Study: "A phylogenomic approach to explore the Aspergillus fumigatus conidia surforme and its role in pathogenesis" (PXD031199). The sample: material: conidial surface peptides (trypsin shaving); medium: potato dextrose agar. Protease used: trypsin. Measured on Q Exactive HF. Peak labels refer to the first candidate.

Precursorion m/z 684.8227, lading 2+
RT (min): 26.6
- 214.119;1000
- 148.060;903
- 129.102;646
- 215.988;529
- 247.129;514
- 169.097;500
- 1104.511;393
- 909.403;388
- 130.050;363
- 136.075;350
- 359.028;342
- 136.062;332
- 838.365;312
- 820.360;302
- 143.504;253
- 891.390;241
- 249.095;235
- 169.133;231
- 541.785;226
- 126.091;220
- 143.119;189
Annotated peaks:
148.060  y1 +E
247.129  y2 +V
214.119  b2 +VN
130.050  y1-H2O
1104.511  b12-H2O
Interpretation: VNPVTHGDGSSAVE
Match probability: 60%
Alternative assignments: another sequence or form (confidence 40%)